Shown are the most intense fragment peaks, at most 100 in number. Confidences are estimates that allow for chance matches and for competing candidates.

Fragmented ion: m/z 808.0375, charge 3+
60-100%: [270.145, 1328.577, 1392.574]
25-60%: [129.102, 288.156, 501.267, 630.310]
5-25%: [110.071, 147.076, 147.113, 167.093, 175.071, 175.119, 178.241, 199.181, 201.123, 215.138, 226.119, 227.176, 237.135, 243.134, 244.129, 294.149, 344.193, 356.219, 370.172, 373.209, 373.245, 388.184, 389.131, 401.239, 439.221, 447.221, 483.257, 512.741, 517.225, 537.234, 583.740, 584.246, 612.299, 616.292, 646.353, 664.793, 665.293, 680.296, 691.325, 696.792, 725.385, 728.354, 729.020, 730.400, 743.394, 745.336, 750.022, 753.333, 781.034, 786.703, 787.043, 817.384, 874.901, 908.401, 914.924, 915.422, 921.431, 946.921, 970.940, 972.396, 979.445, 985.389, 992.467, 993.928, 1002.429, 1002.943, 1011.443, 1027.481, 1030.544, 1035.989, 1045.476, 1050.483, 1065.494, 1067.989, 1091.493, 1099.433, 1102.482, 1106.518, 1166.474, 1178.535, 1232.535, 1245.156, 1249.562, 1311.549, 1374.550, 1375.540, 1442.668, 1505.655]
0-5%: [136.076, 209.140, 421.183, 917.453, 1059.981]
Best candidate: SSLLEGSDKIPEGHYEE(+14.02)ENM(+15.99)K - 75%; alternatively SSLLEGSDKIPEGHYE(+14.02)EENM(+15.99)K - 5%; alternatively none of these - 20%
The site of the modification is ambiguous.
Organism: Prevotella intermedia
Identified fragments for the leading candidate:
270.145,b3-H2O
1392.574,y11
1328.577,y11-CH4SO
288.156,b3
129.102,y1-H2O
696.792,y11++
1011.443,y17++
915.422,y16-CH4SO++ isotope
1030.544,b10
908.401,y7-CH4SO
946.921,y16++
388.184,int. GSDK
401.239,b4
972.396,y7
175.071,b2
914.924,y16-CH4SO++
110.071,H immonium
665.293,y11-CH4SO++ isotope
1067.989,y18++
979.445,y17-CH4SO++
147.113,y1
664.793,y11-CH4SO++
1102.482,y9-CH4SO
680.296,y5
753.333,y12++
584.246,int. PEGHY
147.076,a2
1166.474,y9
745.336,y6-CH4SO
1505.655,y12
616.292,y5-CH4SO
294.149,y2
1035.989,y18-CH4SO++
344.193,y3-CH4SO
356.219,int. LLE
1002.429,y17-H2O++
750.022,y19+++
1375.540,y11-NH3
373.245,a4
389.131,int. EGSD
537.234,y4
817.384,y13++
583.740,y9++
874.901,y14++
917.453,b9
421.183,int. PEGH
136.076,Y immonium

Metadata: Sample source (organism): Prevotella intermedia ATCC 25611 = DSM 20706. Sample conditions: strain: ATCC 25611. The proteins had been digested by trypsin. Instrument = Orbitrap Fusion Lumos; fragmentation = HCD.